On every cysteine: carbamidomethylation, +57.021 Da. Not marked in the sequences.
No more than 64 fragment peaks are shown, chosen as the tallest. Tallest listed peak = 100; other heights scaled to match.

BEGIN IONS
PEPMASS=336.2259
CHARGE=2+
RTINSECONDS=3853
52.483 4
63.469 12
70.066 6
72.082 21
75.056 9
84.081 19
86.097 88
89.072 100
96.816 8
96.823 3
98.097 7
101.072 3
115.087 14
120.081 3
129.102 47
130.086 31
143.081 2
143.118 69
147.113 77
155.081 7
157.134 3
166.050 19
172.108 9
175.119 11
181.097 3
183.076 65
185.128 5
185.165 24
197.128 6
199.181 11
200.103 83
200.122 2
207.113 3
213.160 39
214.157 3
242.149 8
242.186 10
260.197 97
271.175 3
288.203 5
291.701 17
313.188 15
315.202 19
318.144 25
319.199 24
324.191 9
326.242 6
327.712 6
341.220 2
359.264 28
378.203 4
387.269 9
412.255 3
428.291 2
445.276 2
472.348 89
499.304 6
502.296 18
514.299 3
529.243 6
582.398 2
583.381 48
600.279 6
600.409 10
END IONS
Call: AAVAVLK (medium); alternatively ALGVALK (very low)
The evidence is split between these peptides.
Observed mass: 670.437 Da
Matched peaks, taking the likeliest candidate:
m/z 147.11: y1
m/z 260.20: y2
m/z 359.26: y3
m/z 600.41: y6
m/z 143.08: b2
m/z 242.15: b3
m/z 313.19: b4
m/z 412.26: b5
m/z 129.10: y1-H2O
m/z 130.09: y1-NH3
m/z 242.19: y2-H2O
m/z 583.38: y6-NH3
m/z 115.09: a2
m/z 214.16: a3
m/z 327.71: p-NH3^2
m/z 341.22: internal-AVAV
m/z 72.08: immonium V
m/z 84.08: immonium K-NH3
m/z 86.10: immonium L/I

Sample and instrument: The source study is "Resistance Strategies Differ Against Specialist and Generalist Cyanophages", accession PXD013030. Recorded for this sample: organism: Synechococcus; treatment: uninfected. The proteins underwent trypsin digestion. MS2 spectra: HCD, acquired on Q Exactive.